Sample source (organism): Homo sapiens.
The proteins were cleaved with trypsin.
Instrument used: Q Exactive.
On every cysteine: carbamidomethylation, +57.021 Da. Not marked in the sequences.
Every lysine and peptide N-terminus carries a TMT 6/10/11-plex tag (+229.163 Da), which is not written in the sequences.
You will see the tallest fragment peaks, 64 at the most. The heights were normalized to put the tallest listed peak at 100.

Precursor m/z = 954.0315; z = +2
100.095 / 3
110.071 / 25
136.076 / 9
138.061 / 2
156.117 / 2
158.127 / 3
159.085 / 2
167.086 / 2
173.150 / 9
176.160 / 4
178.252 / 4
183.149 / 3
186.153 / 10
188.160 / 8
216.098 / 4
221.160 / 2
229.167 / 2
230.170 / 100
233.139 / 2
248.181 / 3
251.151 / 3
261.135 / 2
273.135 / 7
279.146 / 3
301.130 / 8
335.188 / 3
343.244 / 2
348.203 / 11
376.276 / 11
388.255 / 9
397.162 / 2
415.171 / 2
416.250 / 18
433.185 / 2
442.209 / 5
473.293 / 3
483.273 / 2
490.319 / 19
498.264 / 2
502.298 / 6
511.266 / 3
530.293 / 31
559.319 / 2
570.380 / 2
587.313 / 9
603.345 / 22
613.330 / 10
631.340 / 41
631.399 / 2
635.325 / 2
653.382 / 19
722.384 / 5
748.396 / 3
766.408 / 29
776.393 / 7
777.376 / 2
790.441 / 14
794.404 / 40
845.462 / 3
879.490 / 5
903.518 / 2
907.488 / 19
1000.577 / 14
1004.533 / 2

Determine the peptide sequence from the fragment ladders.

Precursor (2+) at m/z 954.0315: neutral mass 1906.048 Da.

For the y series, read from the C-terminus and start from water plus a proton (19.018):
y1 376.276: +357.258 = K(+229.16)
y2 490.319: +114.043 = N
y3 653.382: +163.063 = Y
y4 790.441: +137.059 = H
y5 903.518: +113.077 = L/I
y6 1000.577: +97.059 = P
What remains between the final y ion and the whole peptide (MH+)? 906.48 = a gap (residues unknown)

b ladder, read from the N-terminal end, beginning with a proton (1.007):
b1 416.250: +415.243 = W with the terminal +229.16
b2 530.293: +114.043 = N
b3 631.340: +101.047 = T
b4 794.404: +163.064 = Y
b5 907.488: +113.084 = L/I
b6 1004.533: +97.045 = P

The assignment is WNTYIPLHYNK, and calculation gives its mass as 1906.051 Da. Caveat: nothing in these steps tells L from I.

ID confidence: 0.99
Matched peaks: 376.276 -> y1 +K, 490.319 -> y2 +N, 653.382 -> y3 +Y, 790.441 -> y4 +H, 903.518 -> y5 +L, 1000.577 -> y6 +P, 416.250 -> b1 +W, 530.293 -> b2 +N, 631.340 -> b3 +T, 794.404 -> b4 +Y, 907.488 -> b5 +I, 1004.533 -> b6 +P, 473.293 -> y2-NH3, 613.330 -> b3-H2O, 776.393 -> b4-H2O, 777.376 -> b4-NH3, 388.255 -> a1, 502.298 -> a2, 603.345 -> a3, 766.408 -> a4, 879.490 -> a5, 216.098 -> int. NT, 251.151 -> int. LH, 273.135 -> int. HY-CO, 301.130 -> int. HY, 348.203 -> int. PLH, 415.171 -> int. HYN, 511.266 -> int. PLHY, 110.071 -> imm. H, 136.076 -> imm. Y, 230.170 -> intact tag